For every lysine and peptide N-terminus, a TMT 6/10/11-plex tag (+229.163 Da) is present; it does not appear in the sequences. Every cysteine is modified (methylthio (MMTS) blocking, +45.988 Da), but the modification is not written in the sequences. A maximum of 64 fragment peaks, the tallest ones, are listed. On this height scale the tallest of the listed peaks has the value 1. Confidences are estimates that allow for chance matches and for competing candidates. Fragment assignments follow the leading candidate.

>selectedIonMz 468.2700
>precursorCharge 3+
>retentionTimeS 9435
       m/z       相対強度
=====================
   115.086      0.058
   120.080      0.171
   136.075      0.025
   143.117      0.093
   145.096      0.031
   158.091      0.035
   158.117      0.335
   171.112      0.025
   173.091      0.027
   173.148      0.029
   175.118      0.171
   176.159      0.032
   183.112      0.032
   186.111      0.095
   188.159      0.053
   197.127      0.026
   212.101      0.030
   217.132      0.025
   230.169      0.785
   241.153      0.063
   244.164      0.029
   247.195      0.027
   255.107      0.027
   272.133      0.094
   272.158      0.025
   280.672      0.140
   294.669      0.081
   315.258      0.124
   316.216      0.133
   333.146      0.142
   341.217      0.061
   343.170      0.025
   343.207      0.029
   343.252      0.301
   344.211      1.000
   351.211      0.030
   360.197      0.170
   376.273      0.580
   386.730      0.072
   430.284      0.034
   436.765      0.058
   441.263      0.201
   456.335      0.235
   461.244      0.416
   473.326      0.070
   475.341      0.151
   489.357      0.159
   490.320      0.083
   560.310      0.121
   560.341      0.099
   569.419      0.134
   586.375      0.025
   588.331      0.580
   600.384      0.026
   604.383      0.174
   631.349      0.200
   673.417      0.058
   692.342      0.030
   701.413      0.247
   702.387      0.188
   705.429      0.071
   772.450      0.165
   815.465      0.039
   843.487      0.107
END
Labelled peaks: 175.118 y1; 360.197 y3; 461.244 y4; 560.310 y5; 631.349 y6; 702.387 y7; 815.465 y8; 344.211 b1; 441.263 b2; 588.331 b3; 701.413 b4; 772.450 b5; 843.487 b6; 158.091 y1-17; 272.133 y2-17; 343.170 y3-17; 316.216 a1; 560.341 a3; 673.417 a4; 143.117 int AV-28; 145.096 int TA-28; 171.112 int AV; 173.091 int TA; 272.158 int AVT; 120.080 F immonium; 230.169 tag ion
Best match: NPFLAAVTANR
ID confidence: 99%
Mods: only the fixed ones
Theoretical neutral mass: 1401.7931 Da
Error: -3.5 ppm
Bonds covered: 9 of 10
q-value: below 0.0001
Organism: Rattus norvegicus

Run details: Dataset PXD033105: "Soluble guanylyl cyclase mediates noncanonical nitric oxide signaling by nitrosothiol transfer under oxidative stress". The study covers Mus musculus and Rattus norvegicus. Proteolysis: trypsin. These spectra were measured on Q Exactive HF.